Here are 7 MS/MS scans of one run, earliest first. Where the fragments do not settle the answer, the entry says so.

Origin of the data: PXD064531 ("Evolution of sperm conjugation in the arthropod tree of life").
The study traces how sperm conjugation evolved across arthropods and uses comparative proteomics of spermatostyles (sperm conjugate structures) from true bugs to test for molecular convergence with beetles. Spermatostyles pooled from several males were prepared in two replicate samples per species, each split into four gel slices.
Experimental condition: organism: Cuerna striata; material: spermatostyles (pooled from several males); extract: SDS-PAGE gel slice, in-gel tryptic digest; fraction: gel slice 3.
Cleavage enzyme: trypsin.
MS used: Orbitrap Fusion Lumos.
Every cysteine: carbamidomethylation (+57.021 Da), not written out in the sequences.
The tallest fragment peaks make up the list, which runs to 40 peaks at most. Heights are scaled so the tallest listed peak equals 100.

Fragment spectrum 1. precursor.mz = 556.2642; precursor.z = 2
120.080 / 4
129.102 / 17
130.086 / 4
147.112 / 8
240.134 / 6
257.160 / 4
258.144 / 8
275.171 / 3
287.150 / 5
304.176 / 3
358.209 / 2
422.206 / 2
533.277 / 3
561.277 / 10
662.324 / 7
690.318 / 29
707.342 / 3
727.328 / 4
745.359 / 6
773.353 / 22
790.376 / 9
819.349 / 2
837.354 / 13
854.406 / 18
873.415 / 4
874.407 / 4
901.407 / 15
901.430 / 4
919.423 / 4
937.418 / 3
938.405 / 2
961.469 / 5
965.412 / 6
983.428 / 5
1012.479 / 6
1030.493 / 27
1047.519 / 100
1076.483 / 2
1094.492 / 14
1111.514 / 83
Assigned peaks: 147.112 is y1 +K, 275.171 is y2 +Q, 422.206 is y3 +M(ox), 304.176 is b2 +FR, 561.277 is b4 +QE, 690.318 is b5 +E, 837.354 is b6 +M(ox), 965.412 is b7 +Q, 129.102 is y1-H2O, 130.086 is y1-NH3, 257.160 is y2-H2O, 258.144 is y2-NH3, 358.209 is y3-CH4SO, 287.150 is b2-NH3, 773.353 is b6-CH4SO, 819.349 is b6-H2O, 662.324 is a5, 937.418 is a7, 1111.514 is parent, 120.080 is Imm-F
Best candidate: FRQEEM(ox)QK 0.99
Modifications: oxidation on M6; Bonds covered: 5 of 7

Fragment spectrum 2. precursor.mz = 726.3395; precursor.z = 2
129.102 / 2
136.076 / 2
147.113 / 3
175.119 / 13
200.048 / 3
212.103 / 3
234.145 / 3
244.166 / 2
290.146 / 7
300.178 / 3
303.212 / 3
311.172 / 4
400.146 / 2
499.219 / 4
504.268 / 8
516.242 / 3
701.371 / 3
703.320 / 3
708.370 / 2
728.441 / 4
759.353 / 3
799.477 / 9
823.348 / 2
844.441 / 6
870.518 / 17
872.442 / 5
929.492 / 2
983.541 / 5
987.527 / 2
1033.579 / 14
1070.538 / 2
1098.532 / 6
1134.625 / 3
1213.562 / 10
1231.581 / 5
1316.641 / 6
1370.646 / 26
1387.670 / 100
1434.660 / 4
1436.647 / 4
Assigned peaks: 175.119 is y1 +R, 290.146 is y2 +D, 516.242 is y4 +PE, 823.348 is b7, 499.219 is y4-NH3, 759.353 is b7-CH4SO, 872.442 is b8-CH4SO, 1098.532 is b10-CH4SO, 1213.562 is b11-CH4SO, 300.178 is a3
Best candidate: RGNM(ox)FSNLPEDR 0.90
Modifications: oxidation on M4; Bonds covered: 4 of 11

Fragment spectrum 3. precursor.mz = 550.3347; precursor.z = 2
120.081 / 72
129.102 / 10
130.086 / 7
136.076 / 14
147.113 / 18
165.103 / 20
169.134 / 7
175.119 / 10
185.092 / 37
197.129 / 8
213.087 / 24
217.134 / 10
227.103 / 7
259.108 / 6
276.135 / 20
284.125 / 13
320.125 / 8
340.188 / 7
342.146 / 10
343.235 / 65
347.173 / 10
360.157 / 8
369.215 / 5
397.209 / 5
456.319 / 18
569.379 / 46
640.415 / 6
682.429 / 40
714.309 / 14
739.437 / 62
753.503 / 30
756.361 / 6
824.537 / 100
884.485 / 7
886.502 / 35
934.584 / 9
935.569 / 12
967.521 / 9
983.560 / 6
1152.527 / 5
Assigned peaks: 175.119 is y1 +R, 569.379 is y5, 753.503 is y7 +AL, 824.537 is y8 +A, 276.135 is b2 +FQ, 347.173 is b3 +A, 935.569 is y9-NH3, 259.108 is b2-NH3, 120.081 is Imm-F
Best candidate: FQAALPIALR 0.90
Modifications: none; Bonds covered: 4 of 9

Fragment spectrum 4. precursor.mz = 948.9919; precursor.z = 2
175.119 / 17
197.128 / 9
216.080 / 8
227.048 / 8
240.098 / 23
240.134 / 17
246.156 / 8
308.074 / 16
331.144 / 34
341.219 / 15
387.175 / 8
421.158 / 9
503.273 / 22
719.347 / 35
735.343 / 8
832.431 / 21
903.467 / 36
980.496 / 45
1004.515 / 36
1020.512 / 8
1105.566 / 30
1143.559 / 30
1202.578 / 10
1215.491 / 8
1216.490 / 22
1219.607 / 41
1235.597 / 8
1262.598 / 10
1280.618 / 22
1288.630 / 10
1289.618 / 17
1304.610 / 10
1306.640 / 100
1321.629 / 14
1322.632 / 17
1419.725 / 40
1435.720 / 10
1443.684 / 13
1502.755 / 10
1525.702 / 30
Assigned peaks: 175.119 is y1 +R, 980.496 is y8, 1143.559 is y9 +Y, 1280.618 is y10 +H, 1443.684 is y11 +Y, 341.219 is b3 +LIN
Best candidate: LINLYHYPNNYLFGR 0.90
Modifications: none; Bonds covered: 6 of 14
Further peaks fit a co-eluting peptide: AVCM(ox)LSNTTAISEAWAR (2+), giving 246.156 is y2, 331.144 is b3, 503.273 is y4, 719.347 is y6, 832.431 is y7, 903.467 is y8, 1004.515 is y9, 1105.566 is y10, 1219.607 is y11, 1306.640 is y12, 1419.725 is y13

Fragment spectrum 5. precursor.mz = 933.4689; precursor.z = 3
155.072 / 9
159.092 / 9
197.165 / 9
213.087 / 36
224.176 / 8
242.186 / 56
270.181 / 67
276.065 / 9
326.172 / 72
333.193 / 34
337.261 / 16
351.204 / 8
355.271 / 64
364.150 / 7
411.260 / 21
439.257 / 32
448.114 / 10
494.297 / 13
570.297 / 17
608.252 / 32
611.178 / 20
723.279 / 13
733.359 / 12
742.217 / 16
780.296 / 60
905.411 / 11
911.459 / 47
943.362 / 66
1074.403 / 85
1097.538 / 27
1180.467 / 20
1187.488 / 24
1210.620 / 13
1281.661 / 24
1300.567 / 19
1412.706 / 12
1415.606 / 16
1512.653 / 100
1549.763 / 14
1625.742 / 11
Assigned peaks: 911.459 is y8, 1097.538 is y9 +W, 1210.620 is y10 +L, 1281.661 is y11 +A, 1412.706 is y12 +M, 1549.763 is y13 +H, 351.204 is b4-H2O, 159.092 is Imm-W
Best candidate: GPLTIEQGADAPVHMALWPVEENAPR 0.60
Further peaks fit a co-eluting peptide: IKIPDLIMYGDCDWK (2+), giving 242.186 is b2, 333.193 is y2, 355.271 is b3, 608.252 is y4, 723.279 is y5, 780.296 is y6, 943.362 is y7, 1074.403 is y8, 1187.488 is y9, 1300.567 is y10, 1415.606 is y11, 1512.653 is y12, 1625.742 is y13

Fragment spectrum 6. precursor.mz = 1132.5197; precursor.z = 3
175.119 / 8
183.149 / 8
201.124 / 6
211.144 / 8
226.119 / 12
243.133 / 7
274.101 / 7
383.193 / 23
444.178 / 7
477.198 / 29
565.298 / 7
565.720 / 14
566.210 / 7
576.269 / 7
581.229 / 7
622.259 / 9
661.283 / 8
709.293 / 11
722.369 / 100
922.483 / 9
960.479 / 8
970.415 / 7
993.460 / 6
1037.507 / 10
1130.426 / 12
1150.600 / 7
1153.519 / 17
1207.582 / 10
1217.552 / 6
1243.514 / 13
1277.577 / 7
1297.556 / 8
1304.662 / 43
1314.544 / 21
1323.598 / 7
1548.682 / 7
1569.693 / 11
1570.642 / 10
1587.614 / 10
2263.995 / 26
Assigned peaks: 722.369 is y6, 922.483 is y8 +SI, 1037.507 is y9 +D, 1150.600 is y10 +L, 1304.662 is y12 +PG, 444.178 is b3 +CPW, 581.229 is b4 +H, 709.293 is b6 +GA, 1130.426 is b9 +CFN, 565.720 is b9++, 1243.514 is b10 +L, 622.259 is b10++, 1314.544 is b11 +A, 1570.642 is b14-NH3, 183.149 is internal-IP-CO, 201.124 is internal-SI, 211.144 is internal-IP, 243.133 is internal-IE, 274.101 is internal-TGD, 383.193 is internal-PGLD, 477.198 is internal-PSYE, 576.269 is internal-PSYEV
Best candidate: CPWHGACFNLATGDIEDFPGLDSIPSYEVK 0.90
Modifications: only the fixed ones; Bonds covered: 11 of 29

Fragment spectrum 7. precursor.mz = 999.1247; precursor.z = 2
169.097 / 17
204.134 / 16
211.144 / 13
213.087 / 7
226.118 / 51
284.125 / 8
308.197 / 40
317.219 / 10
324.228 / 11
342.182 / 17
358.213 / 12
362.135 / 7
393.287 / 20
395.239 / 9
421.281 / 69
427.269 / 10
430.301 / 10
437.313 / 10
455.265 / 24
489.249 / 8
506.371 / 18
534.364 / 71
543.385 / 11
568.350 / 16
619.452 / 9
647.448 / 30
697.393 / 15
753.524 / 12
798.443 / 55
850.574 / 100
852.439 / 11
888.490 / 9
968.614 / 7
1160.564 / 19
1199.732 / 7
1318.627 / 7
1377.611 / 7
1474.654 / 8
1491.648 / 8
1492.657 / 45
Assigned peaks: 1199.732 is y13, 968.614 is b10, 324.228 is b3-NH3
Best candidate: KLVTAATIAVVGTTVAVIAAK 0.60